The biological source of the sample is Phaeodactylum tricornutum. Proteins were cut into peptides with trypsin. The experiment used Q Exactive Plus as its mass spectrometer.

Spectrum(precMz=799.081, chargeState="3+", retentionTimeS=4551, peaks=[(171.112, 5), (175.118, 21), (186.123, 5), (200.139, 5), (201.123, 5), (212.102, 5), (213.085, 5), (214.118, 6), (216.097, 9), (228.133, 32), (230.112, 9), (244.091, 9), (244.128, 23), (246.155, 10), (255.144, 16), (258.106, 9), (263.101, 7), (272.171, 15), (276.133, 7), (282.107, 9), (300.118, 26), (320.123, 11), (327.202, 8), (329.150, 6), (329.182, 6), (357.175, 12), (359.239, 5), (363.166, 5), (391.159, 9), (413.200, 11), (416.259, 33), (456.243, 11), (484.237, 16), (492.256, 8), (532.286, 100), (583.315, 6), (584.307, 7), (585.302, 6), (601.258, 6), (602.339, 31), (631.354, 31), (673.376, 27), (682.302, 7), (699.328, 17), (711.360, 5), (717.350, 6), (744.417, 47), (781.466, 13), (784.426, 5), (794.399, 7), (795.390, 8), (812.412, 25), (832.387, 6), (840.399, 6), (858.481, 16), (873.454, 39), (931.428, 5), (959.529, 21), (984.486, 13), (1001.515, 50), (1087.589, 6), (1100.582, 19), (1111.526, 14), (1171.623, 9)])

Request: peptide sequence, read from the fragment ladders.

The precursor ion (m/z 799.081, charge 3+) has a neutral mass of 2394.221 Da.

y ions, from the C-terminus, starting at water plus a proton (19.018):
y1 175.118: +156.100 = R
y2 246.155: +71.037 = A
y3 359.239: +113.084 = L/I
y4 416.259: +57.020 = G
y5 602.339: +186.080 = W
y6 673.376: +71.037 = A
y7 744.417: +71.041 = A
y8 873.454: +129.037 = E
y9 1001.515: +128.061 = Q
y10 1100.582: +99.067 = V
y11 1171.623: +71.041 = A
From the final y ion to the whole peptide (MH+): 1223.61 = a stretch of undetermined residues

For the b series, read from the N-terminus and start from a proton (1.007):
b2 228.133: +227.126 = maybe A + R, or L/I + N, or Q + V; order not shown
b3 327.202: +99.069 = V
b4 456.243: +129.041 = E
b5 584.307: +128.064 = Q
b6 699.328: +115.021 = D
b7 812.412: +113.084 = L/I
b(n) 1111.526: +299.114 = a stretch of undetermined residues

The complement of y 1171.623 lies 113.09 from b 1111.526: L/I

From these steps alone: {227.126}VEQDL{299.114}LAVQEAAWGLAR. L = Leu or Ile.

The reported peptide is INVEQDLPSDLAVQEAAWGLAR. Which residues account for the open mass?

227.126 Da is IN, whose residues add up to 227.127.
299.114 Da is PSD, whose residues add up to 299.112.
Total: 2394.218 Da calculated, 2394.221 Da from the precursor.

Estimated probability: 0.99
Peak labels: 171.112 AV internal, 175.118 y(1), 186.123 NV-CO internal, 200.139 a(2), 214.118 NV internal, 216.097 QD-CO internal, 228.133 b(2), 230.112 EQ-CO internal, 244.091 QD internal, 246.155 y(2), 258.106 EQ internal, 282.107 PSD-H2O internal, 300.118 PSD internal, 327.202 b(3), 357.175 VEQ internal, 359.239 y(3), 413.200 DLPS internal, 416.259 y(4), 456.243 b(4), 484.237 PSDLA internal, 492.256 y(9)-H2O(2+), 584.307 b(5), 602.339 y(5), 673.376 y(6), 682.302 b(6)-NH3, 699.328 b(6), 744.417 y(7), 794.399 b(7)-H2O, 795.390 b(7)-NH3, 812.412 b(7), 873.454 y(8), 984.486 y(9)-NH3, 1001.515 y(9), 1100.582 y(10), 1111.526 b(10), 1171.623 y(11)